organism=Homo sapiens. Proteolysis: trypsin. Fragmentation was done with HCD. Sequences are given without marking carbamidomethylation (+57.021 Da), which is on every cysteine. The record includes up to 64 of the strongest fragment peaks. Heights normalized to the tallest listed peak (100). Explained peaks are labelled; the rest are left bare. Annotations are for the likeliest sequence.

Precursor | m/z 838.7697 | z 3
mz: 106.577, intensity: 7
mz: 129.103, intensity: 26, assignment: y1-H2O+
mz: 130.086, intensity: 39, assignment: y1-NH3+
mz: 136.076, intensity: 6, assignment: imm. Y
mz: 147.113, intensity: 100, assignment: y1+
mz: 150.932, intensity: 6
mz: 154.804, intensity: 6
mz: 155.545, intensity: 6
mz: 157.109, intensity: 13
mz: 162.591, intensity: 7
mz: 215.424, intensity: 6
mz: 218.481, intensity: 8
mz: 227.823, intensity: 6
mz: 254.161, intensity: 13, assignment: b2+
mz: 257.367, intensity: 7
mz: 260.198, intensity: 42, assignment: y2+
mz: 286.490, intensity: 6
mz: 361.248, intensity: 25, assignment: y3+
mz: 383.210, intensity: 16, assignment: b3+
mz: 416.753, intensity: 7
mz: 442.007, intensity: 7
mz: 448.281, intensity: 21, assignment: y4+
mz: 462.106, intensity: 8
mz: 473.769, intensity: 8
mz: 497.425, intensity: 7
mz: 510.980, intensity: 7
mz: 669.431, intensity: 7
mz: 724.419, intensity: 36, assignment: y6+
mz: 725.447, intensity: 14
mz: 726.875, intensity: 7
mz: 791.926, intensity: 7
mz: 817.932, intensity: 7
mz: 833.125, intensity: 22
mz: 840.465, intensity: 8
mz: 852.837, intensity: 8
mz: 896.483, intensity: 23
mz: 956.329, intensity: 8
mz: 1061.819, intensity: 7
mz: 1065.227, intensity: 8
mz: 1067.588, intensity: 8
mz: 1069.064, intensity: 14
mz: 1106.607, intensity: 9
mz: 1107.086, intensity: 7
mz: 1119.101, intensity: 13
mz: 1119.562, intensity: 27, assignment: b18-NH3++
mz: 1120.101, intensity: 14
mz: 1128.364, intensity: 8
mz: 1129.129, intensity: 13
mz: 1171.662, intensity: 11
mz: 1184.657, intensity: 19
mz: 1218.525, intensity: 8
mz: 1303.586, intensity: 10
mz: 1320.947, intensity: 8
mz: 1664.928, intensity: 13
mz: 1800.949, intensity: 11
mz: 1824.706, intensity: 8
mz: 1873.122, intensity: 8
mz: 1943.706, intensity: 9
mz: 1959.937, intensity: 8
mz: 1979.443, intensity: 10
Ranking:
1) RPELRNYFRSQIDDLYSTIK (0.90)
PTMs: none
Error: -6.1 ppm
Cleavages seen: 7 of 19
Protein match: Long-chain-fatty-acid--CoA ligase 1 (ACSL1, P33121)
Precursor neutral mass: 2513.287 Da